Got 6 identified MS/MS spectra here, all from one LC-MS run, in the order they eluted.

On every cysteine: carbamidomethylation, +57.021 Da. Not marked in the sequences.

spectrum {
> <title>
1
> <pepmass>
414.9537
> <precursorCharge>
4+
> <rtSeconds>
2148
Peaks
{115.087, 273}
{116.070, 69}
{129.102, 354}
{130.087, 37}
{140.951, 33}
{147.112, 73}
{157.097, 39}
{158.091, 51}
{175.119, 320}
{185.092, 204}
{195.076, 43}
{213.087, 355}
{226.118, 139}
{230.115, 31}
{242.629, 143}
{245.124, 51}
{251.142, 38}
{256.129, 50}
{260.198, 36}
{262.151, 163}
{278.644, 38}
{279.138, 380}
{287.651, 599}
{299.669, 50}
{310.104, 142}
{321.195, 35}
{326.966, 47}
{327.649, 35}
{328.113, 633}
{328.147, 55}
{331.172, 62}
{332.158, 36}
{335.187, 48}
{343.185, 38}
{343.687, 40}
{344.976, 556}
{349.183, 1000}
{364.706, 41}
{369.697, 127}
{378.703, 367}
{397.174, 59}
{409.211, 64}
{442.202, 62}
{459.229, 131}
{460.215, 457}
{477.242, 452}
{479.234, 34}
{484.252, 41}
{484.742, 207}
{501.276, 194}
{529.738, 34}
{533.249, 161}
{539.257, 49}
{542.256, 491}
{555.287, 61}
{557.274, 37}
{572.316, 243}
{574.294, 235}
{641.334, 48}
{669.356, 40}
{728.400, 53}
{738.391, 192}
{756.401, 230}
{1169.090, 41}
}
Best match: KRTDAPSPDDPQSSR
Confidence: firm, 99%
Modifications: none
Theoretical neutral mass: 1655.7863 Da
Cleavages seen: 10 of 14
Precursor neutral mass: 1655.786 Da
Explained peaks:
157.097 internal-PS-CO
158.091 y1-NH3+
175.119 y1+
185.092 internal-PS
213.087 internal-PD
226.118 internal-PQ
242.629 b4-NH3++
245.124 y2-NH3+
251.142 b4++
256.129 internal-APS
262.151 y2+
278.644 y5-H2O++
279.138 y5-NH3++
287.651 y5++
328.113 internal-PDD
331.172 y3-H2O+
332.158 y3-NH3+
335.187 b6++
349.183 y3+
369.697 b7-H2O++
378.703 b7++
397.174 internal-PSPD
442.202 y8-H2O++
459.229 y4-H2O+
460.215 y4-NH3+
477.242 y4+
484.252 b4-NH3+
484.742 b9++
501.276 b4+
533.249 b10-H2O++
542.256 b10++
555.287 b5-NH3+
572.316 b5+
574.294 y5+
728.400 a7+
738.391 b7-H2O+
756.401 b7+

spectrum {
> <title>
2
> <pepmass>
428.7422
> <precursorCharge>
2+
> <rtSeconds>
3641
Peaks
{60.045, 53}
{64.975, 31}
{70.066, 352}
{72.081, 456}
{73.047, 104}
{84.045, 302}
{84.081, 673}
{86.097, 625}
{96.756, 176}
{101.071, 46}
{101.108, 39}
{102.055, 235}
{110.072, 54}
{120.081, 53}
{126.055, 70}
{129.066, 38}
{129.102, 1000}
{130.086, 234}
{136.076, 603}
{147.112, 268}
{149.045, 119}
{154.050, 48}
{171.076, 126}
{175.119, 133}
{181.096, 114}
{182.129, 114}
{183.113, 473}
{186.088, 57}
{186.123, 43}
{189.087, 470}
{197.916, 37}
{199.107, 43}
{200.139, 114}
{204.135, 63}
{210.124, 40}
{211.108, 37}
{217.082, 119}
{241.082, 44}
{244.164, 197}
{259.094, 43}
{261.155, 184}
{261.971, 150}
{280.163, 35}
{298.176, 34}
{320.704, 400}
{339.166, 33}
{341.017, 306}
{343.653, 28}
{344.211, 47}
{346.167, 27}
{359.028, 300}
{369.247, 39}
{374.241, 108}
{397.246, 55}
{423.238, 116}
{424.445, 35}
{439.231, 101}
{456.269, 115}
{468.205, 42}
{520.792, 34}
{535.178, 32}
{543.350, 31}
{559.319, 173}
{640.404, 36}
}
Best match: SEPTVVPK
Confidence: good, 90%
Modifications: none
Theoretical neutral mass: 855.4702 Da
Cleavages seen: 4 of 7
Precursor neutral mass: 855.470 Da
Explained peaks:
60.045 a1+
70.066 P immonium
72.081 V immonium
84.045 E-H2O immonium
84.081 K-NH3 immonium
101.108 K immonium
102.055 E immonium
129.102 y1-H2O+
130.086 y1-NH3+
147.112 y1+
189.087 a2+
217.082 b2+
244.164 y2+
280.163 internal-PTV-H2O
298.176 internal-PTV
320.704 y6++
397.246 internal-PTVV
543.350 y5+
640.404 y6+

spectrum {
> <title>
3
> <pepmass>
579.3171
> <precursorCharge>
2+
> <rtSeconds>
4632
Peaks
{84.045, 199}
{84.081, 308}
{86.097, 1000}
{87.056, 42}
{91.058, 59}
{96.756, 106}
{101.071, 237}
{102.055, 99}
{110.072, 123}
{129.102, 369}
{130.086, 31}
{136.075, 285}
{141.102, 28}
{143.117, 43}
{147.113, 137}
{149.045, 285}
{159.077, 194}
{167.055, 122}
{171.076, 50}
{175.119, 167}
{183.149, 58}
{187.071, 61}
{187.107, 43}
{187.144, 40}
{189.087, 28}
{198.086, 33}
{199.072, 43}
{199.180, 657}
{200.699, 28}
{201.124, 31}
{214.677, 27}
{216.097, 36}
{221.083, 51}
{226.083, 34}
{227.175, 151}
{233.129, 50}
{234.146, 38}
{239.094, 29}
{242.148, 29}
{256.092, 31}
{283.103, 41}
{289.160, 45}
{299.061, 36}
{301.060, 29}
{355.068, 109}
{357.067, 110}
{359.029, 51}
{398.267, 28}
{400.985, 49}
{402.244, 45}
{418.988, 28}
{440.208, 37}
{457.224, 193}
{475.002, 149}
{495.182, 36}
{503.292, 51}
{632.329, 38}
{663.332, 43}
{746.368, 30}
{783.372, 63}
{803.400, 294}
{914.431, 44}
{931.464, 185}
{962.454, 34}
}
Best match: LIQGNETLNR
Confidence: firm, 99%
Modifications: none
Theoretical neutral mass: 1156.6200 Da
Cleavages seen: 8 of 9
Precursor neutral mass: 1156.620 Da
Explained peaks:
84.045 E-H2O immonium
86.097 L/I immonium
87.056 N immonium
101.071 Q immonium
102.055 E immonium
175.119 y1+
199.180 a2+
227.175 b2+
242.148 internal-IQ
289.160 y2+
402.244 y3+
457.224 y8-H2O++
503.292 y4+
632.329 y5+
746.368 y6+
803.400 y7+
914.431 y8-NH3+
931.464 y8+

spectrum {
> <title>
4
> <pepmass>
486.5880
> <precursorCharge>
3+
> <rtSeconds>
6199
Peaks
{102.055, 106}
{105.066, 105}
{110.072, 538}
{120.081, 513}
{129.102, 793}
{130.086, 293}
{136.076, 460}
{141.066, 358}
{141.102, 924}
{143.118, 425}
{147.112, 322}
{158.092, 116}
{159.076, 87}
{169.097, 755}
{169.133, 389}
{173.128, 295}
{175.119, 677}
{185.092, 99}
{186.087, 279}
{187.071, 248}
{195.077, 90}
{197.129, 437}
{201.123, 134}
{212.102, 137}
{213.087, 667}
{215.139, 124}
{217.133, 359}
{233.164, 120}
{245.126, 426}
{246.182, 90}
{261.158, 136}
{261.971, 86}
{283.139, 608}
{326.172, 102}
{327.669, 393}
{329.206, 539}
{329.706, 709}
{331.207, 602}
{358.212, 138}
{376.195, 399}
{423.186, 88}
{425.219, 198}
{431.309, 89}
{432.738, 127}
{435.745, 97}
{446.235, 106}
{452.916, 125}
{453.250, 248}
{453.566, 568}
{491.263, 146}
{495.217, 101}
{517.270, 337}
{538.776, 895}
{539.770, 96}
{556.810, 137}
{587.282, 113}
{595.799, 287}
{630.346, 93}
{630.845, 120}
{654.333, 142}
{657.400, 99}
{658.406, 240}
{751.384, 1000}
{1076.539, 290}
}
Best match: VPANPDLPHADGVR
Confidence: firm, 99%
Modifications: none
Theoretical neutral mass: 1456.7423 Da
Cleavages seen: 11 of 13
Precursor neutral mass: 1456.742 Da
Explained peaks:
110.072 H immonium
158.092 y1-NH3+
169.133 a2+
175.119 y1+
197.129 b2+
283.139 internal-PAN
326.172 internal-PDL
327.669 y6++
331.207 y3+
376.195 y7++
432.738 y8++
446.235 y4+
453.566 y13+++
495.217 internal-PANPD
517.270 y5+
538.776 y10++
587.282 y11-NH3++
595.799 y11++
654.333 y6+
751.384 y7+
1076.539 y10+

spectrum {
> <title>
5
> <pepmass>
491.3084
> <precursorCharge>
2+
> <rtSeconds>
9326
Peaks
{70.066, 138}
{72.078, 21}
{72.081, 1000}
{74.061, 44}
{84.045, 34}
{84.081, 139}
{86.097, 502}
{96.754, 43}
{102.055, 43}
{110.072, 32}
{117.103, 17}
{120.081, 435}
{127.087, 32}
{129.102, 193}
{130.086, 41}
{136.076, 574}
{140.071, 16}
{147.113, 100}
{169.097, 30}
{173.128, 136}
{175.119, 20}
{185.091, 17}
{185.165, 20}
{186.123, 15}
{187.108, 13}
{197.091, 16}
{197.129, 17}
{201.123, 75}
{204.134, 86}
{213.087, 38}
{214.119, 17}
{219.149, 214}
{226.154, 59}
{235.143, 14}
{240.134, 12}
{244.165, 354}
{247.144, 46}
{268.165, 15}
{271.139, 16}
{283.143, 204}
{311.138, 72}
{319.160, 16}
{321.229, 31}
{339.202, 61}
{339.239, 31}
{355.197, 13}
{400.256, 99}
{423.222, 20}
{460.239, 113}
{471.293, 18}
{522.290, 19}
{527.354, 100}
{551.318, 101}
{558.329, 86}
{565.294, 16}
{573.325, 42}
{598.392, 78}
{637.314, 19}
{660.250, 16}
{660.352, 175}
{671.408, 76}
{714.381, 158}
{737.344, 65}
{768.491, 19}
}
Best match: VNGLAPGLIK
Confidence: firm, 98%
Modifications: none
Theoretical neutral mass: 980.6019 Da
Cleavages seen: 5 of 9
Precursor neutral mass: 980.602 Da
Explained peaks:
70.066 P immonium
72.081 V immonium
84.081 K-NH3 immonium
86.097 L/I immonium
129.102 y1-H2O+
130.086 y1-NH3+
147.113 y1+
186.123 a2+
197.091 b2-NH3+
214.119 b2+
268.165 internal-PGL
271.139 b3+
339.202 internal-GLAP
527.354 y5+
598.392 y6+
768.491 y8+
Probable co-eluting peptide: KPLPDYVSISEPK, charge 3, m/z 491.61; its peaks: b2+ 226.154, y2+ 244.165, b3+ 339.239, y4+ 460.239, b5+ 551.318, y5+ 573.325, y6+ 660.352, b6+ 714.381

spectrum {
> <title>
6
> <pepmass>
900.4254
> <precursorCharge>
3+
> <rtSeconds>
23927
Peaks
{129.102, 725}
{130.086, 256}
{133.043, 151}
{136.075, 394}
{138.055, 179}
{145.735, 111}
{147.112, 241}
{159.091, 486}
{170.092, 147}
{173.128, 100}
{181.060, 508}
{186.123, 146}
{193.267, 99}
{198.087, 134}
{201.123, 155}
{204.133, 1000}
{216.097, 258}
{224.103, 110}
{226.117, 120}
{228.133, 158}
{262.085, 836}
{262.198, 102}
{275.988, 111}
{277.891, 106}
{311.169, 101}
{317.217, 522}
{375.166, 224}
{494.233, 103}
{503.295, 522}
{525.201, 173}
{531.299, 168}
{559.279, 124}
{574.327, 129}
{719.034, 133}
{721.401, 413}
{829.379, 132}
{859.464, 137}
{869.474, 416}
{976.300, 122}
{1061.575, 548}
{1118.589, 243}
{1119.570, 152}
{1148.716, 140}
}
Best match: NM(+15.99)LNNDDCFILNTGPSGVFAWIGK
Confidence: good, 90%
Modifications: oxidation on M2
Theoretical neutral mass: 2698.2520 Da
Cleavages seen: 10 of 23
Precursor neutral mass: 2698.254 Da
Explained peaks:
129.102 y1-H2O+
130.086 y1-NH3+
133.043 C(cam) immonium
147.112 y1+
159.091 W immonium
186.123 y2-H2O+
198.087 b2-CH4SO+
204.133 y2+
216.097 internal-NT
228.133 internal-LN
262.085 b2+
311.169 b3-CH4SO+
317.217 y3+
375.166 b3+
503.295 y4+
574.327 y5+
721.401 y6+
976.300 b8-NH3+
1061.575 y10+
1118.589 y11+

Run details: The biological material was derived from Trichoplax sp. H2. Sample conditions: material: whole animals. enzyme=trypsin. Fragmentation was carried out by HCD, with Q Exactive as the instrument.